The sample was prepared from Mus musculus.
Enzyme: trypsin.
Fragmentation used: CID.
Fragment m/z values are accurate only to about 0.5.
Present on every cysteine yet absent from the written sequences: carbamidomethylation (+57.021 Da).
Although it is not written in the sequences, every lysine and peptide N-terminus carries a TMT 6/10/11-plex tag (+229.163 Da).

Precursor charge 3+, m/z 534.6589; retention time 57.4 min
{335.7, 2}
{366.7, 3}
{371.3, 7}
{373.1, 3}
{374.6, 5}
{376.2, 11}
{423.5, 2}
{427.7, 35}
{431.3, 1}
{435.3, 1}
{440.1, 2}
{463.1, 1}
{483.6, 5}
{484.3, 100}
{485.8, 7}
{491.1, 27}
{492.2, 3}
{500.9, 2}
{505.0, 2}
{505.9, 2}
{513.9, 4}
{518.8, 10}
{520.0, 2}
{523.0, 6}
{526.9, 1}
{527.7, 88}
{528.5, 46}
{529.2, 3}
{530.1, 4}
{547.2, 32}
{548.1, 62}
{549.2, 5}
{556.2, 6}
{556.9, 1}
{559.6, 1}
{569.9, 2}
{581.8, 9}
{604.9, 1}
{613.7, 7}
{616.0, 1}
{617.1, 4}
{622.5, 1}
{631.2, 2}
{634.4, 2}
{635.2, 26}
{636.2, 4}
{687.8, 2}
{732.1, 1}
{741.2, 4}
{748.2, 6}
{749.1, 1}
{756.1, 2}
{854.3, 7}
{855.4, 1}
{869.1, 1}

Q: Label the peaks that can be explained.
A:
- 374.6: y5^2
- 376.2: y1
- 427.7: b7^2
- 484.3: b8^2
- 491.1: y2
- 492.2: y2+i
- 518.8: b9-H2O^2
- 527.7: b9^2
- 530.1: y3-H2O
- 547.2: b10-H2O^2
- 548.1: y3
- 549.2: y3+i
- 556.2: b10^2
- 613.7: b11^2
- 635.2: y4
- 636.2: y4+i
- 854.3: b7
- 855.4: b7+i

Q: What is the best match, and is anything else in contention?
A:
- AAVQAAILSGDK (prob. 99%)